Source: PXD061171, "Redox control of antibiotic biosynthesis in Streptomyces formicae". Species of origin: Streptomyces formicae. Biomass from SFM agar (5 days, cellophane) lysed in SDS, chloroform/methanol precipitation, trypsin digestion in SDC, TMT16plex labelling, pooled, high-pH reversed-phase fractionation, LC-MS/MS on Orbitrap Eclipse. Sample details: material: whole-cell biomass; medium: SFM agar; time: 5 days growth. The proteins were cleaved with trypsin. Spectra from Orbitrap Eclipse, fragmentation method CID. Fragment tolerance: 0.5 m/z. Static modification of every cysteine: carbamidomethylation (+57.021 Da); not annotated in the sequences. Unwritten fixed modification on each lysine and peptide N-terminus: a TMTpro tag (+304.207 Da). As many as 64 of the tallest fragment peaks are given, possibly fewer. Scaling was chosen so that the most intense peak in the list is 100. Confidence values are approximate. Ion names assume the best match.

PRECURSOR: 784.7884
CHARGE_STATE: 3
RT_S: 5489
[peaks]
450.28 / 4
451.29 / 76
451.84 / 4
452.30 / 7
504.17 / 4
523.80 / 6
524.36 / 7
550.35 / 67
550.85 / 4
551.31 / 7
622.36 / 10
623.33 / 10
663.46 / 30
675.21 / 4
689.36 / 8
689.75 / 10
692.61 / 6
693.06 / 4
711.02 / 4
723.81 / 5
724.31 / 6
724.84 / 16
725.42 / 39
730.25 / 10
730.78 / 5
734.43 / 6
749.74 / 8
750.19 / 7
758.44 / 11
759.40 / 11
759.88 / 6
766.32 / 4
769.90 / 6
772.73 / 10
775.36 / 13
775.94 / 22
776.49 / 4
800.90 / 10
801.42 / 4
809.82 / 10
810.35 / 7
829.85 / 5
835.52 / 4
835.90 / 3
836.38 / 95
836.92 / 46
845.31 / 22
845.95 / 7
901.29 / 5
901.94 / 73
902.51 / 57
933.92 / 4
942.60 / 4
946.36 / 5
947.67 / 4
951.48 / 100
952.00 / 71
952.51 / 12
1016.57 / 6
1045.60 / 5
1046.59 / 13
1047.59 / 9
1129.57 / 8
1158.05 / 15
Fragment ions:
451.29	y1+ +K
550.35	y2+ +V
663.46	y3+ +L
734.43	y4+ +A
835.52	y5+ +T
725.42	y11++
1016.57	b7+
1129.57	b8+ +I
723.81	b11++ +TTD
759.40	b12++ +A
809.82	b13++ +T
845.31	b14++ +A
901.94	b15++ +L
951.48	b16++ +V
800.90	b13-H2O++
836.38	b14-H2O++
ID: EGIDPSLITTDATALVK
Estimated confidence: firm
Theoretical neutral mass: 2351.3445 Da
Mass error: -0.5 ppm
Backbone bonds with an ion: 9 of 16
Protein: Homoserine dehydrogenase (KY5_5472, A0A291QFA9)
Organism: Streptomyces formicae
Order taken from the database: E1-S6, T9-D11